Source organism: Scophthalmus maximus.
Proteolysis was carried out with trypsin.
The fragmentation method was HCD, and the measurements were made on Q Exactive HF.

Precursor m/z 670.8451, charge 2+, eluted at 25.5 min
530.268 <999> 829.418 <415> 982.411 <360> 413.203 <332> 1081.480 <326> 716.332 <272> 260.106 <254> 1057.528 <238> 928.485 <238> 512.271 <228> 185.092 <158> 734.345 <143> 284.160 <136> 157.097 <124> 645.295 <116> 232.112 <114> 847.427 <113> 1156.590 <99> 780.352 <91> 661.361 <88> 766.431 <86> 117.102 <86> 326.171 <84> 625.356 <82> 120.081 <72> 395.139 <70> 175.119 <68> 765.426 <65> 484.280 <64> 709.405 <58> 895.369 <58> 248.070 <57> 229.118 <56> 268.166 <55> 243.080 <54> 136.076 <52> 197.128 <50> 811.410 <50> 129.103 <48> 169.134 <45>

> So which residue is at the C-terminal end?
Arginine [R].

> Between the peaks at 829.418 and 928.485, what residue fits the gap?
The residue mass of valine (V) is 99.068, which matches the gap of 99.067.

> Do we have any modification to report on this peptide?
Nope.

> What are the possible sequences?
SPVEVLADPGSNR
Reliability: 99%

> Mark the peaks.
| m/z | ion |
|---|---|
| 157.10 | a2 |
| 169.13 | int PV-28 |
| 175.12 | y1 |
| 185.09 | b2 |
| 197.13 | int PV |
| 229.12 | int VE |
| 284.16 | b3 |
| 326.17 | int PVE |
| 413.20 | b4 |
| 484.28 | a5 |
| 512.27 | b5 |
| 530.27 | y5 |
| 625.36 | b6 |
| 645.30 | y6 |
| 716.33 | y7 |
| 829.42 | y8 |
| 928.49 | y9 |
| 1057.53 | y10 |
| 1156.59 | y11 |

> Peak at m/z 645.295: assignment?
The ion at m/z 645.295 is y6, corresponding to the last 6 residues (DPGSNR), charge 1+.